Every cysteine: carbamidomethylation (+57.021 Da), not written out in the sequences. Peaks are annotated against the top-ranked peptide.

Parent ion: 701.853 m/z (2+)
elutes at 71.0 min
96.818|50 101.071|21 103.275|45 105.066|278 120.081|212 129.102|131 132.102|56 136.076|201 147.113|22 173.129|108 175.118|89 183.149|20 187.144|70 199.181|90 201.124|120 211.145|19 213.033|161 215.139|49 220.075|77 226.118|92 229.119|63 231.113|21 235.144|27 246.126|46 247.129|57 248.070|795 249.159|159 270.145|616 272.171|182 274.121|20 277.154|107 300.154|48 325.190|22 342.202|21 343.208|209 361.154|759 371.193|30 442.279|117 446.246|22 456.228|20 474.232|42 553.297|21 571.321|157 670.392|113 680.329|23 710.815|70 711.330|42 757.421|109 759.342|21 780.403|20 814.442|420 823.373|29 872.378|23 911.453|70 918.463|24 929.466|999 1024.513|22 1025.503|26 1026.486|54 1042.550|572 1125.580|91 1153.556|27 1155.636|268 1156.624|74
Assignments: 929.466 [y(9)], 248.070 [b(2)], 361.154 [b(3)], 1042.550 [y(10)], 814.442 [y(8)], 1155.636 [y(11)], 343.208 [y(3)], 272.171 [y(2)], 571.321 [y(5)], 201.124 [internal LN(+0.98)-CO], 442.279 [y(4)], 670.392 [y(6)], 757.421 [y(7)], 175.118 [y(1)], 220.075 [a(2)], 911.453 [y(9)-H2O], 229.119 [internal LN(+0.98)], 300.154 [internal EVA], 246.126 [internal CL-CO], 474.232 [b(4)], 446.246 [a(4)], 342.202 [internal LLN(+0.98)], 456.228 [b(4)-H2O], 274.121 [internal CL]
Possible identities: {"SCLLN(+0.98)GSVEVAPR": "confident, 99%"}
Molecular formula: C58H99N17O21S
Calculated monoisotopic mass: 1401.6922 Da
Backbone bonds with an ion: 11 of 12
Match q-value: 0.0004
Precursor neutral mass: 1401.691 Da
Residues the ladder does not order: S1-C2

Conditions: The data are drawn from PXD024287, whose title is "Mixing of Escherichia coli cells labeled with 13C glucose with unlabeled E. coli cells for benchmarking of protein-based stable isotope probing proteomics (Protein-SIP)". The sample analysed here came from Escherichia coli. The sample: strain: K-12; material: cell pellet; medium: M9 minimal medium with glucose. Proteins were subjected to digestion with trypsin. These are HCD spectra acquired on Q Exactive Plus.